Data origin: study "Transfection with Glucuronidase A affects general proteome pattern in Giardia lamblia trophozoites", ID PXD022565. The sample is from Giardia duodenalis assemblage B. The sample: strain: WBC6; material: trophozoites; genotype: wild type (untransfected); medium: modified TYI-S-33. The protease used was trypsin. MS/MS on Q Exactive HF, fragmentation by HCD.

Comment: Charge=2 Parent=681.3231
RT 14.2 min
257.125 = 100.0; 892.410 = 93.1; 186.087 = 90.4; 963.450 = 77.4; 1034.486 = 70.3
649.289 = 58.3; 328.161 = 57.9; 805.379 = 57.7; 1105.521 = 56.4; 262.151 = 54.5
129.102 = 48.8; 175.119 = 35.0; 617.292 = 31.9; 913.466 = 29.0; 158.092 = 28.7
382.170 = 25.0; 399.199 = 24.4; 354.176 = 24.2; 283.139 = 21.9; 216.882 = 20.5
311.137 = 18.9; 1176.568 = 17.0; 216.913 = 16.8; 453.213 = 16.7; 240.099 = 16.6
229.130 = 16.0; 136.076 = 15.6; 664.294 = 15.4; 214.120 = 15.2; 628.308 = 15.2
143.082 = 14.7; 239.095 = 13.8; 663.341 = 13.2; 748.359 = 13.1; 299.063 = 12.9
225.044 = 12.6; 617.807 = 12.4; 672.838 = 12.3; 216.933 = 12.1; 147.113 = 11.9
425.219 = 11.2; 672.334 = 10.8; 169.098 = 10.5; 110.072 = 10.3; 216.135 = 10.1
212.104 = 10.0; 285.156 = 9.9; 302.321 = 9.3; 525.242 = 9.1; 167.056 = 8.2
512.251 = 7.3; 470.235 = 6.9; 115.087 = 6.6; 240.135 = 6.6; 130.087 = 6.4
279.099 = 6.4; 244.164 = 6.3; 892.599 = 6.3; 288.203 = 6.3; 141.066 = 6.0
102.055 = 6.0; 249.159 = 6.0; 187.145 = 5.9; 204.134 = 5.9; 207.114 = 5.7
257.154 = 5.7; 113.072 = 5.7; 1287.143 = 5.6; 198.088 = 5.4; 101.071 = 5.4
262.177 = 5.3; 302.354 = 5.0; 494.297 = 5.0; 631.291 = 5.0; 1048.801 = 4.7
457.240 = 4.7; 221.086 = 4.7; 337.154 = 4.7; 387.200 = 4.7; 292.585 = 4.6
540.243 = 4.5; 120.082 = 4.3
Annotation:
115.087,internal-AA-CO
143.082,internal-AA
158.092,a2+
175.119,y1+
186.087,b2+
214.120,internal-AAA
229.130,a3+
240.099,b3-NH3+
257.125,b3+
262.151,y2+
285.156,internal-AAAA
311.137,b4-NH3+
328.161,b4+
382.170,b5-NH3+
399.199,b5+
453.213,b6-NH3+
470.235,b6+
540.243,b7-NH3+
649.289,y6+
748.359,y7+
805.379,y8+
892.410,y9+
963.450,y10+
1034.486,y11+
1105.521,y12+
1176.568,y13+
Call: NAAAAASGVGTNDSR (99%)
Precursor mass error: -1.1 ppm; Explained intensity: 62%; Cleavages seen: 10 of 14; Measured neutral mass: 1360.632 Da; Order taken from the database: N1-A2, G10-D13